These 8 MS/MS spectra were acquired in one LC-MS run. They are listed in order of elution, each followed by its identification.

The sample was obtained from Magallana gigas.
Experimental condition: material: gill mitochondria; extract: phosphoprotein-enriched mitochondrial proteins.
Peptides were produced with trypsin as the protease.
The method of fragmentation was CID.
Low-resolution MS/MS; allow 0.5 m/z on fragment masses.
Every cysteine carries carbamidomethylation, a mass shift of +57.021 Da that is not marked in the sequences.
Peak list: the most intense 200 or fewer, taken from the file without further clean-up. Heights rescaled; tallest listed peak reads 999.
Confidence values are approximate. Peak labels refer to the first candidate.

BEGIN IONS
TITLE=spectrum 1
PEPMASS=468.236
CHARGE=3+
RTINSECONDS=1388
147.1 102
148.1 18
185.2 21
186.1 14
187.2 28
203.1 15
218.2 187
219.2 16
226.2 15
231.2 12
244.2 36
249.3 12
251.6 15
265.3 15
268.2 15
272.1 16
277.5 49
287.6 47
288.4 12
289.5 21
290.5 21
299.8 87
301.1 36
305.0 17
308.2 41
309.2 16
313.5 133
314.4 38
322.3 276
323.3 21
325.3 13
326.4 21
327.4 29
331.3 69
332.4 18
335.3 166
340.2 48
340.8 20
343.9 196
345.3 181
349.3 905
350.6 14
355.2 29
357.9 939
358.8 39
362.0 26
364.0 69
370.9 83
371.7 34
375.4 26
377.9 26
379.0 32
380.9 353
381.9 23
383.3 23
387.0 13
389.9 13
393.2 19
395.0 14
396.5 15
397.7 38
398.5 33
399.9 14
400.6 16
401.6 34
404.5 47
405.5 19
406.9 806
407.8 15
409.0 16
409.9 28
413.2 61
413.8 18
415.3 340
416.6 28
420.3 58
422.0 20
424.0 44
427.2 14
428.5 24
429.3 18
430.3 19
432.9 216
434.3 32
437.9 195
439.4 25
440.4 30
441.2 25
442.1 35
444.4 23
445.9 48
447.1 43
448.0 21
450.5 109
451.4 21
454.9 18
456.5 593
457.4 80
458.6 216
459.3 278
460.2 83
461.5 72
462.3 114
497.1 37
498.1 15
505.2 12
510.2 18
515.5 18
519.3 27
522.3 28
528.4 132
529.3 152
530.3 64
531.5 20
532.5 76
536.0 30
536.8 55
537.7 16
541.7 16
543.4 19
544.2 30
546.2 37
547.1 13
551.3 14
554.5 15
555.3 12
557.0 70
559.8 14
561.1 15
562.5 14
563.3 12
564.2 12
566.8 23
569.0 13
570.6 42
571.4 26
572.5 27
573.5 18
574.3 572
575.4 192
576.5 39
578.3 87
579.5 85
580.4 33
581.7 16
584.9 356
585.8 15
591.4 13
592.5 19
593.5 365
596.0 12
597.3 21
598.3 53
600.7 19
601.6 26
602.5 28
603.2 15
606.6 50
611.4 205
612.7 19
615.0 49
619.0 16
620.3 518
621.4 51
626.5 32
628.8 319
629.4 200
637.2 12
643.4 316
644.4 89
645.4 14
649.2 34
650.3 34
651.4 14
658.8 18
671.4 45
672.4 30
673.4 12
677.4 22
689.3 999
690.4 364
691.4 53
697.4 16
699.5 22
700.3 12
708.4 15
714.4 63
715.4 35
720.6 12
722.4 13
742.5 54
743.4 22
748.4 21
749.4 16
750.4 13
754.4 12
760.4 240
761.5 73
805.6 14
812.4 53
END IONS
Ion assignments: 147.1 -> y1 +K; 218.2 -> y2 +A; 331.3 -> y3 +I; 459.3 -> y4 +Q; 574.3 -> y5 +D; 689.3 -> y6 +D; 345.3 -> y6^2+; 760.4 -> y7 +A; 380.9 -> y7^2+; 437.9 -> y8^2+ +N; 244.2 -> b2 +SR; 529.3 -> b5 +VDA; 643.4 -> b6 +N; 322.3 -> b6^2+; 714.4 -> b7 +A; 357.9 -> b7^2+; 415.3 -> b8^2+ +D; 593.5 -> b11^2+ +DQI; 628.8 -> b12^2+ +A; 462.3 -> prec-H2O^3+; 460.2 -> y4 iso1; 530.3 -> b5 iso1; 575.4 -> y5 iso1; 644.4 -> b6 iso1; 690.4 -> y6 iso1; 715.4 -> b7 iso1; 761.5 -> y7 iso1
Peptide: SRVDANADDQIAK
Match confidence: 99%

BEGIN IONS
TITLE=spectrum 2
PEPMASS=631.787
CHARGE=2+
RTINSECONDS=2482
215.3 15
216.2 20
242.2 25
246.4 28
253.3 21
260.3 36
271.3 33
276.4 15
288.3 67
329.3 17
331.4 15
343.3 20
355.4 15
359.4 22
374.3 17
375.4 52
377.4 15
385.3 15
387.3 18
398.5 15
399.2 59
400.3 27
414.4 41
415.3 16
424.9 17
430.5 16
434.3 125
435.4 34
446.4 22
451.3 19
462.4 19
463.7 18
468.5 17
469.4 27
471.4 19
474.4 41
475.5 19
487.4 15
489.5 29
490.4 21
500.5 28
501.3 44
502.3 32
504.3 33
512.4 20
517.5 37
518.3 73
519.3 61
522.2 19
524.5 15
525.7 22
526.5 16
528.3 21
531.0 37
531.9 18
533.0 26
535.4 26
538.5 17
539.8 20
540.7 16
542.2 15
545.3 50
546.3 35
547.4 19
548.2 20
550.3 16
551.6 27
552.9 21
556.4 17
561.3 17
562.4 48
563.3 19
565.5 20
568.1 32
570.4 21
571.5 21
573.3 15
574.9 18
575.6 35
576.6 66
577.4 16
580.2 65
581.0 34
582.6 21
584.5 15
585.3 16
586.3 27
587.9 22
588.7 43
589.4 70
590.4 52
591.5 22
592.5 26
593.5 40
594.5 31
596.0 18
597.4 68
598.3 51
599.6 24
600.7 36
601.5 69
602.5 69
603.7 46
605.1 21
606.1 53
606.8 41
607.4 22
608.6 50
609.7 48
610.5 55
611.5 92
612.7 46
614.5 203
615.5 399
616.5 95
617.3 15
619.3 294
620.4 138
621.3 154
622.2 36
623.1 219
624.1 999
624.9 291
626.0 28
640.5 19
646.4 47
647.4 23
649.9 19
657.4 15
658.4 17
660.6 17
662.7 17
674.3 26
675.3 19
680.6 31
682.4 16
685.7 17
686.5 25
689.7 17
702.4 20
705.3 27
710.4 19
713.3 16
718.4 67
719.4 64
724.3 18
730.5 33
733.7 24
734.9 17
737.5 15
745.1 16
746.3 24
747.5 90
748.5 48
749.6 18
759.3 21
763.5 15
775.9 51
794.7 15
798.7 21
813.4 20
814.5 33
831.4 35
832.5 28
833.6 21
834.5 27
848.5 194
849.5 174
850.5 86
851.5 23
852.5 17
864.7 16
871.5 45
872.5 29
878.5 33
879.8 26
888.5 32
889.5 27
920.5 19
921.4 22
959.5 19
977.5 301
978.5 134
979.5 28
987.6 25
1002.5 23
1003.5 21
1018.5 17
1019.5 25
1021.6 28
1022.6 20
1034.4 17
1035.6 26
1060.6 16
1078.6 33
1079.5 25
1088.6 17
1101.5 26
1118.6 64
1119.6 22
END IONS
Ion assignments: 375.4 -> y3 +NNK; 474.4 -> y4 +V; 589.4 -> y5 +D; 718.4 -> y6 +E; 343.3 -> b3 +LDN; 545.3 -> b5 +AM; 674.3 -> b6 +E; 888.5 -> b8 +DV; 1002.5 -> b9 +N; 623.1 -> prec-H2O^2+
Peptide: LDNAMEDVNNK
Match confidence: 90%

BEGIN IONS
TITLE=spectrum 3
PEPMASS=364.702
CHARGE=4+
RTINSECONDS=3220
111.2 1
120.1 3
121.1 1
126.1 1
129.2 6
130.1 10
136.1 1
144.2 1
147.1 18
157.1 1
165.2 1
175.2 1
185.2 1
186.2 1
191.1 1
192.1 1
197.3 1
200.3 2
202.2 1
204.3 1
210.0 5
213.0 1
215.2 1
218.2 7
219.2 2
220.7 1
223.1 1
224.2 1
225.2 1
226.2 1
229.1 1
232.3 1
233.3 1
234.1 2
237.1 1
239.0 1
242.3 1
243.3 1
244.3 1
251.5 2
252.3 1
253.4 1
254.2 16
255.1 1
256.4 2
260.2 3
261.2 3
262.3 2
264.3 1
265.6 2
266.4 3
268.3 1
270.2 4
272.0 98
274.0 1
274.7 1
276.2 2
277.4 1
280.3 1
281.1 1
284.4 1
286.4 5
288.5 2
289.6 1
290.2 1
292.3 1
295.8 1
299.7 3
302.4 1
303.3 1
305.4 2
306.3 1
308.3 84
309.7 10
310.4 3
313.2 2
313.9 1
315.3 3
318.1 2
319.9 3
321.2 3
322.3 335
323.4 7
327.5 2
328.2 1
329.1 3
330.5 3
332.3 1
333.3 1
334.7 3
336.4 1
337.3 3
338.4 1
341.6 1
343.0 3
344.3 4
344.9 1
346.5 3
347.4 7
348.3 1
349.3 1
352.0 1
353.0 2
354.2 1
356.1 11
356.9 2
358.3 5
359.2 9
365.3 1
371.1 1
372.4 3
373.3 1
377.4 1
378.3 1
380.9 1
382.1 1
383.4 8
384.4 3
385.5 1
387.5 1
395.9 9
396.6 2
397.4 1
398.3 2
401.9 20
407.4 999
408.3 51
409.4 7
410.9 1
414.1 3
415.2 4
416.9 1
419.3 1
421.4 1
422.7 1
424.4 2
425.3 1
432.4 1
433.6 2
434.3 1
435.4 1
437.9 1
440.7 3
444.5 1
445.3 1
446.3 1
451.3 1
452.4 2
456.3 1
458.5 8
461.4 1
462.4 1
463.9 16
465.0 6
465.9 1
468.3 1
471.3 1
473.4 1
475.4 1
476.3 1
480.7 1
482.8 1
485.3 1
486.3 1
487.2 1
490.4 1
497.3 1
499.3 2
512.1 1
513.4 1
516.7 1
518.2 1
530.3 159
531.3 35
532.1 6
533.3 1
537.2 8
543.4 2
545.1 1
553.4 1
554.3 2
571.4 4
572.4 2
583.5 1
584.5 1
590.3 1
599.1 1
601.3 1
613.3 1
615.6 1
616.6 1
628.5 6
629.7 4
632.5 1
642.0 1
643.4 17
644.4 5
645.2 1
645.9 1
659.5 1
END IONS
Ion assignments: 407.4 -> y6^2+; 272.0 -> y6^3+; 530.3 -> b4; 322.3 -> b5^2+ +I; 531.3 -> b4 iso1
Peptide: RPEFIPYQHLR
Match confidence: 90%

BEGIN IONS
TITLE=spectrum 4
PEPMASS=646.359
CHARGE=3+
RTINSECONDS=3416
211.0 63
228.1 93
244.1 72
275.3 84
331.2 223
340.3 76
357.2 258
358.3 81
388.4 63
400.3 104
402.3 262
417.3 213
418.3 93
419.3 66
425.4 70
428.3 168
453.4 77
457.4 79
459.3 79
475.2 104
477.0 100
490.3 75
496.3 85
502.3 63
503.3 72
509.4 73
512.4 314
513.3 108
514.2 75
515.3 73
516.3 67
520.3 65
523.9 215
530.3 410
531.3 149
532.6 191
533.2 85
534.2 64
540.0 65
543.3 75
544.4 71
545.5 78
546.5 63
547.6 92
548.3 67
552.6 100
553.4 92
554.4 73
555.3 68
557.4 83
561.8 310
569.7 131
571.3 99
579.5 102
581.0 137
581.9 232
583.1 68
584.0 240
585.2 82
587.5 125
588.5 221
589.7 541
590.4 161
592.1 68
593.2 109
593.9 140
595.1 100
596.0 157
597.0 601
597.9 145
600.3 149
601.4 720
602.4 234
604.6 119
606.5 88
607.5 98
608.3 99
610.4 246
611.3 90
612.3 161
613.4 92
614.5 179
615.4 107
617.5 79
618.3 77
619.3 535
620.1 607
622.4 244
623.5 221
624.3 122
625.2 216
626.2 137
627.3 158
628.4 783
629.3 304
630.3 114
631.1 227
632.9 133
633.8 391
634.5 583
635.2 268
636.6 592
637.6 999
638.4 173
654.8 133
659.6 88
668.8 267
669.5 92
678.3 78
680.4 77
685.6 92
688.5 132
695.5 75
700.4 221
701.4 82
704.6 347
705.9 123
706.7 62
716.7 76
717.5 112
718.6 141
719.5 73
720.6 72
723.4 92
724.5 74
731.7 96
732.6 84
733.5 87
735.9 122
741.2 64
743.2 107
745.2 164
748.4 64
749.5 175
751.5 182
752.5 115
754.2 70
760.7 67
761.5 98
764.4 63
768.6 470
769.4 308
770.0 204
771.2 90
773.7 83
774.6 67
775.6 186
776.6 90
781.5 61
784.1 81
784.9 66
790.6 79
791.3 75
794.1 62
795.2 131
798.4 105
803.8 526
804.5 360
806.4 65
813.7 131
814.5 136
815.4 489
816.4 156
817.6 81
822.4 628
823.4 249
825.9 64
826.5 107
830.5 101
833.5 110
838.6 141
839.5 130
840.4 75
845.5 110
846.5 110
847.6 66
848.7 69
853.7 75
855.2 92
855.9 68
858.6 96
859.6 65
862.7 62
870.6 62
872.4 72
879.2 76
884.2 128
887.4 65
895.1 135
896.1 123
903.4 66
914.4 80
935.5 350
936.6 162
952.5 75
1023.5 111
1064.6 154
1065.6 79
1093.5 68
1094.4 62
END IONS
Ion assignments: 331.2 -> y3 +PSK; 402.3 -> y4 +A; 530.3 -> y5 +Q; 601.4 -> y6 +A; 700.4 -> y7 +V; 815.4 -> y8 +D; 914.4 -> y9 +V; 607.5 -> y12^2+ +VEA; 833.5 -> y16^2+; 884.2 -> y17^2+ +T; 589.7 -> y17^3+; 400.3 -> b4; 952.5 -> b9; 477.0 -> b9^2+; 1023.5 -> b10 +A; 512.4 -> b10^2+; 561.8 -> b11^2+ +V; 619.3 -> b12^2+ +D; 704.6 -> b14^2+ +VA; 768.6 -> b15^2+ +Q; 803.8 -> b16^2+ +A; 244.1 -> a3; 531.3 -> y5 iso1; 602.4 -> y6 iso1; 701.4 -> y7 iso1; 816.4 -> y8 iso1
Peptide: AVTQPVKVEAVDVAQAPSK
Match confidence: 99%

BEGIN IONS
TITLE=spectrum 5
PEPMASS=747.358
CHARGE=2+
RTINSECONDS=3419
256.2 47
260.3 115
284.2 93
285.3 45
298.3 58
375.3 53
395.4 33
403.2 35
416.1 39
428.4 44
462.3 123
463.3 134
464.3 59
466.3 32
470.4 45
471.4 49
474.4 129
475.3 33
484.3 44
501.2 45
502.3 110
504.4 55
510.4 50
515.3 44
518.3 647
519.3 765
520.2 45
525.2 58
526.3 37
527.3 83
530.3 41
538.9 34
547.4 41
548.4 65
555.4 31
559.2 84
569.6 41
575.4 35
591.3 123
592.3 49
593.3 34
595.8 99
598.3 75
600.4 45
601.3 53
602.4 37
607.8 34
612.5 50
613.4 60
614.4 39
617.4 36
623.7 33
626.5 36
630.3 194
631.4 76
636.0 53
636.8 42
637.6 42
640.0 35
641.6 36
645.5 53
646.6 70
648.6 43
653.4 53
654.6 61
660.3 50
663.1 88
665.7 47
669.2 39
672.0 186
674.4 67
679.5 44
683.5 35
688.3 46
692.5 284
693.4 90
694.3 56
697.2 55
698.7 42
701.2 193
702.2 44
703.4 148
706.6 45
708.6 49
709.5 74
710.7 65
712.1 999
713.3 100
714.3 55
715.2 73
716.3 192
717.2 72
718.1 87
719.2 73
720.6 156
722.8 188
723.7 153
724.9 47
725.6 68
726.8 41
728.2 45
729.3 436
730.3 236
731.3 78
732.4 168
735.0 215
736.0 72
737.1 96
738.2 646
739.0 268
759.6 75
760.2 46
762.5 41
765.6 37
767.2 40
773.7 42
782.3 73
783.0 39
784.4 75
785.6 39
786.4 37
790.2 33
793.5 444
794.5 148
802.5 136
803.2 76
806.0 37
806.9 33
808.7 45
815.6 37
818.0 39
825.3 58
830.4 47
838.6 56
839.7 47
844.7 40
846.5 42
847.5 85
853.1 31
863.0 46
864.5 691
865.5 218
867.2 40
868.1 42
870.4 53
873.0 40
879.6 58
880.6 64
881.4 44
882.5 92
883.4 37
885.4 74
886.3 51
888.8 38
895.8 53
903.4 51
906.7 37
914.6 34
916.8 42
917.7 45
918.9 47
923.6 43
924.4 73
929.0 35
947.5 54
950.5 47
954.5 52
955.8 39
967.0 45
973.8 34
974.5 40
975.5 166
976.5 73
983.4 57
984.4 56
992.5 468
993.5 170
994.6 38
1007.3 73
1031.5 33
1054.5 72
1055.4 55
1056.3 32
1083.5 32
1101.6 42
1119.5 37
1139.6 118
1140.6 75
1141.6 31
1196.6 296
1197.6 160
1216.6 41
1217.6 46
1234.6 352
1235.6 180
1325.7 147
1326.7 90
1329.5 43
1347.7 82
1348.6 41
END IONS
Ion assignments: 260.3 -> y2 +LK; 375.3 -> y3 +D; 504.4 -> y4 +E; 591.3 -> y5 +S; 692.5 -> y6 +T; 793.5 -> y7 +T; 864.5 -> y8 +A; 992.5 -> y9 +Q; 1139.6 -> y10 +F; 1196.6 -> y11 +G; 1325.7 -> y12 +E; 712.1 -> y13^2+ +P; 298.3 -> b3 +APE; 502.3 -> b5 +GF; 630.3 -> b6 +Q; 802.5 -> b8 +AT; 903.4 -> b9 +T; 1119.5 -> b11 +SE; 1234.6 -> b12 +D; 1347.7 -> b13 +L; 846.5 -> y8-H2O; 847.5 -> y8-NH3; 974.5 -> y9-H2O; 975.5 -> y9-NH3; 484.3 -> b5-H2O; 784.4 -> b8-H2O; 1216.6 -> b12-H2O; 474.4 -> a5; 738.2 -> prec-H2O^2+; 592.3 -> y5 iso1; 631.4 -> b6 iso1; 693.4 -> y6 iso1; 785.6 -> b8-H2O iso1; 794.5 -> y7 iso1; 865.5 -> y8 iso1; 976.5 -> y9-NH3 iso1; 993.5 -> y9 iso1; 1140.6 -> y10 iso1; 1197.6 -> y11 iso1; 1235.6 -> b12 iso1; 1326.7 -> y12 iso1; 1348.6 -> b13 iso1
Peptide: APEGFQATTSEDLK
Match confidence: 99%

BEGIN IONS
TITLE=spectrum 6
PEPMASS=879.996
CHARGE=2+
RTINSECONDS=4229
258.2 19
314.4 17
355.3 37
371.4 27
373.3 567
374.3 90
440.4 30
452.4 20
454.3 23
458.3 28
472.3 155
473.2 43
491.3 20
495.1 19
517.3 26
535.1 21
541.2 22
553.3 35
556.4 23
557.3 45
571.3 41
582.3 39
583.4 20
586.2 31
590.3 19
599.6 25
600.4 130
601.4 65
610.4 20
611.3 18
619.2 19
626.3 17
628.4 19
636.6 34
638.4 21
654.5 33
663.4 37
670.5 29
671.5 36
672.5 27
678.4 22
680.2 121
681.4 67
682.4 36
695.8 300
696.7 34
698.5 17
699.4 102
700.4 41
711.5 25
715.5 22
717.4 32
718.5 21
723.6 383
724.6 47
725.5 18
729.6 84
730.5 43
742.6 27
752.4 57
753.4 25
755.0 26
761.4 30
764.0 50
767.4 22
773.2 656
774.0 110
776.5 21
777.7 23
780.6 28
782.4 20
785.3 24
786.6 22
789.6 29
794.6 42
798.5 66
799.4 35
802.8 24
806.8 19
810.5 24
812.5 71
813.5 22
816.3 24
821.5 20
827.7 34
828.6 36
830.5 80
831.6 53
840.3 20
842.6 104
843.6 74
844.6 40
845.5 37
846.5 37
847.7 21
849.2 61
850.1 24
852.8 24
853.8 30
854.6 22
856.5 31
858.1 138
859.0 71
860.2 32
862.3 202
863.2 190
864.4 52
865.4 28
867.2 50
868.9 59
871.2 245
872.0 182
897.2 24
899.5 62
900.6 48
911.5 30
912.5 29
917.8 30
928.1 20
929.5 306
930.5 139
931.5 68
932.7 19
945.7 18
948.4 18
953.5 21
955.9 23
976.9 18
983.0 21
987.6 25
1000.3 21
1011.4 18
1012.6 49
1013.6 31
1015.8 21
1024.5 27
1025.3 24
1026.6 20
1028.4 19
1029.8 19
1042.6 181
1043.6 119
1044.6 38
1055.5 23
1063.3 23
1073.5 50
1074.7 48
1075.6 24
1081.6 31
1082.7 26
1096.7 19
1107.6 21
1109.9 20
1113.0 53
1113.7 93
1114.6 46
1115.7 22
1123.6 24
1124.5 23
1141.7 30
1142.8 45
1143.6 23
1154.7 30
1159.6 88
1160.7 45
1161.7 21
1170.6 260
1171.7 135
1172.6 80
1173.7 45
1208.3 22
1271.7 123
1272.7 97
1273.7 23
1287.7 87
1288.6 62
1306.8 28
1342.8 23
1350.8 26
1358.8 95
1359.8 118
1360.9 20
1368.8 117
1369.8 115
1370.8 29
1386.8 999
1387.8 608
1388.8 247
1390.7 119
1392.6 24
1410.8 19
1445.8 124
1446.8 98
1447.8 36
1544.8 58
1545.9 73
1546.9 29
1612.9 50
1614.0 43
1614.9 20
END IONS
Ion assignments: 373.3 -> y3 +PEK; 472.3 -> y4 +V; 600.4 -> y5 +K; 729.6 -> y6 +E; 842.6 -> y7 +L; 929.5 -> y8 +S; 1042.6 -> y9 +L; 1113.7 -> y10 +A; 1170.6 -> y11 +G; 1271.7 -> y12 +T; 1358.8 -> y13 +S; 680.2 -> y13^2+; 1445.8 -> y14 +S; 723.6 -> y14^2+; 1544.8 -> y15 +V; 773.2 -> y15^2+; 717.4 -> b8; 830.5 -> b9 +L; 1159.6 -> b12 +SLE; 1287.7 -> b13 +K; 1386.8 -> b14 +V; 1612.9 -> b16 +PE; 571.3 -> b6-H2O; 699.4 -> b8-H2O; 812.5 -> b9-H2O; 899.5 -> b10-H2O; 1012.6 -> b11-H2O; 1141.7 -> b12-H2O; 1368.8 -> b14-H2O; 871.2 -> prec-H2O^2+; 374.3 -> y3 iso1; 473.2 -> y4 iso1; 601.4 -> y5 iso1; 700.4 -> b8-H2O iso1; 730.5 -> y6 iso1; 813.5 -> b9-H2O iso1; 831.6 -> b9 iso1; 930.5 -> y8 iso1; 1013.6 -> b11-H2O iso1; 1043.6 -> y9 iso1; 1114.6 -> y10 iso1; 1160.7 -> b12 iso1; 1171.7 -> y11 iso1; 1272.7 -> y12 iso1; 1288.6 -> b13 iso1; 1369.8 -> b14-H2O iso1; 1387.8 -> b14 iso1; 1446.8 -> y14 iso1; 1614.0 -> b16 iso1
Peptide: TIVSSTGALSLEKVPEK
Match confidence: 99%

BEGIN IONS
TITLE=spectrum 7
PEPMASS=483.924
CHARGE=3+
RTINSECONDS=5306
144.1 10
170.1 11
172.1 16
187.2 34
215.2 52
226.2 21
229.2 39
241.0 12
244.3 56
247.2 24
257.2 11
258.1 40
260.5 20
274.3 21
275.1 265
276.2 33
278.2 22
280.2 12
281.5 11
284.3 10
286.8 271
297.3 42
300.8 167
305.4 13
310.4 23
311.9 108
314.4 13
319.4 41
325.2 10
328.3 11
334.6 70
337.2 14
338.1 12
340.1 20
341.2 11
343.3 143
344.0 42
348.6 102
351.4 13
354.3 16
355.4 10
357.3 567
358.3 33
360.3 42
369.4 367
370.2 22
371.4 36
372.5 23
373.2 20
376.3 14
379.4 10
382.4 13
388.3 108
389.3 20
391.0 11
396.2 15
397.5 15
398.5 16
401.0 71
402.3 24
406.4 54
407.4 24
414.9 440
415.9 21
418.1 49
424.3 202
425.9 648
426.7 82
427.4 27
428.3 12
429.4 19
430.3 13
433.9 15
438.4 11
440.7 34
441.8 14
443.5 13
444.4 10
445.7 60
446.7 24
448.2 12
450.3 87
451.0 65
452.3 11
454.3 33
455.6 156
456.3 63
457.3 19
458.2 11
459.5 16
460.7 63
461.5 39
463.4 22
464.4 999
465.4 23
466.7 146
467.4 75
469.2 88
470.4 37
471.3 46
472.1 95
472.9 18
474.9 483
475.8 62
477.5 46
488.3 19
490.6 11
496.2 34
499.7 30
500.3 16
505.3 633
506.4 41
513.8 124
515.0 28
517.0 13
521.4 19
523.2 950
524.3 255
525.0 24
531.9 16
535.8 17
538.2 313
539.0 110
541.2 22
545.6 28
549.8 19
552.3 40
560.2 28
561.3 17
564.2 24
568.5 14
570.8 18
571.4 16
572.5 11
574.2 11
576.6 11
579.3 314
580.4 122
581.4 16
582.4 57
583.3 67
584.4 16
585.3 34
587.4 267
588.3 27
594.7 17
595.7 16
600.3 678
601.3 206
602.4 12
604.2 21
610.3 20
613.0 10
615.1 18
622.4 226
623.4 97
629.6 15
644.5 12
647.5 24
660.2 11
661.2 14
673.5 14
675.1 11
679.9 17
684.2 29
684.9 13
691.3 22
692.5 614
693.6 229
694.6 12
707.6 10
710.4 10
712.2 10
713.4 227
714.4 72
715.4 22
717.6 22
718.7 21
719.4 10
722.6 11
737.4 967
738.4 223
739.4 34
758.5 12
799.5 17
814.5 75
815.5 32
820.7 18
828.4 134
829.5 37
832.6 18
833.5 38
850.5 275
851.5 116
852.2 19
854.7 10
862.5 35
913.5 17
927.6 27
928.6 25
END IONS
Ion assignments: 424.3 -> y3 +NYK; 523.2 -> y4 +V; 622.4 -> y5 +V; 311.9 -> y5^2+; 737.4 -> y6 +D; 369.4 -> y6^2+; 850.5 -> y7 +L; 425.9 -> y7^2+; 600.3 -> b5; 300.8 -> b5^2+; 713.4 -> b6 +L; 357.3 -> b6^2+; 828.4 -> b7 +D; 414.9 -> b7^2+; 464.4 -> b8^2+ +V; 513.8 -> b9^2+ +V; 505.3 -> y4-H2O; 469.2 -> b4-H2O; 583.3 -> b5-NH3; 470.4 -> b4-H2O iso1; 506.4 -> y4-H2O iso1; 524.3 -> y4 iso1; 584.4 -> b5-NH3 iso1; 601.3 -> b5 iso1; 623.4 -> y5 iso1; 714.4 -> b6 iso1; 738.4 -> y6 iso1; 829.5 -> b7 iso1; 851.5 -> y7 iso1
Peptide: DKNEILDVVNYK
Match confidence: 99%

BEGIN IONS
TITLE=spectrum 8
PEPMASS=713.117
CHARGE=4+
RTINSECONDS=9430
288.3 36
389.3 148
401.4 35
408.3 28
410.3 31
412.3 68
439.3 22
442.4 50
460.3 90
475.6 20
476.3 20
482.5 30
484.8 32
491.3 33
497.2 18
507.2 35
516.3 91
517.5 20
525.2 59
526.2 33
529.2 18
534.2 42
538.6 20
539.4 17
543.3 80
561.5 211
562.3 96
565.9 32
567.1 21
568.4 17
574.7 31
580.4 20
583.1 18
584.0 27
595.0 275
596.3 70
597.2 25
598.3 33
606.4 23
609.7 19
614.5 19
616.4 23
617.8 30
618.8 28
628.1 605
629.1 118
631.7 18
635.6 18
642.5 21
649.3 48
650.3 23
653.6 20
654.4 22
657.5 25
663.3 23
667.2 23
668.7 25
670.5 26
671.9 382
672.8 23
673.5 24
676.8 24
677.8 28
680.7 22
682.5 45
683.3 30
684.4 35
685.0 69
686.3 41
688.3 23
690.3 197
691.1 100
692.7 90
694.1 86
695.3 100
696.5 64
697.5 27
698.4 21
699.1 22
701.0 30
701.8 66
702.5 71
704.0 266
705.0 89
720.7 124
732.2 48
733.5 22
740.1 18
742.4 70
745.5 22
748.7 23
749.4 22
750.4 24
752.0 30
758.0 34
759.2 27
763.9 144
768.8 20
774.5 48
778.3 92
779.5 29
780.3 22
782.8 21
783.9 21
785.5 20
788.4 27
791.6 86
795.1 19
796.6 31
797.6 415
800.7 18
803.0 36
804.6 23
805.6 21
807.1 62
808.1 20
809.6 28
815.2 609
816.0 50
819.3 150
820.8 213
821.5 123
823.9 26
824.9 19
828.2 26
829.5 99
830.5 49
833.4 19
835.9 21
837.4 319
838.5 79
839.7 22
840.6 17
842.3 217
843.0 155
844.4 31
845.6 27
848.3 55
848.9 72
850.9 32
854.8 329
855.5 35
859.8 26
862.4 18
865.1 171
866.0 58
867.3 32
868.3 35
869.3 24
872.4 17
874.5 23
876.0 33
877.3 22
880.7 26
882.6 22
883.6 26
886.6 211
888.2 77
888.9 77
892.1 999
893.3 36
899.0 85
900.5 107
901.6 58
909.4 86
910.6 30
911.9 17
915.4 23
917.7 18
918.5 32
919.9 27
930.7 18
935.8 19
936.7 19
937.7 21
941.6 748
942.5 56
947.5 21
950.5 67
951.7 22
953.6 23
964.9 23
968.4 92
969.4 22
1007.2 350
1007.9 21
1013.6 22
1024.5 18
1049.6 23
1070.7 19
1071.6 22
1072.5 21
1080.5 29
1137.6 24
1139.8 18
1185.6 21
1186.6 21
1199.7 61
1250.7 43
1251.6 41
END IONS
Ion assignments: 288.3 -> y2 +LR; 389.3 -> y3 +T; 460.3 -> y4 +A; 561.5 -> y5 +T; 690.3 -> y6 +E; 837.4 -> y7 +F; 968.4 -> y8 +M; 797.6 -> y14^2+; 829.5 -> b8; 1185.6 -> b11 +DQI; 692.7 -> b13^2+ +AK; 842.3 -> b16^2+ +DLA; 892.1 -> b17^2+ +V; 595.0 -> b17^3+; 941.6 -> b18^2+ +V; 628.1 -> b18^3+; 1007.2 -> b19^2+ +M; 671.9 -> b19^3+; 720.7 -> b20^3+ +F; 763.9 -> b21^3+ +E; 854.8 -> b24^3+ +TAT; 543.3 -> y5-H2O; 562.3 -> y5 iso1; 691.1 -> y6 iso1; 830.5 -> b8 iso1; 838.5 -> y7 iso1; 969.4 -> y8 iso1
Peptide: SRVDANADDQIAKDLAVVMFETATLR
Match confidence: 99%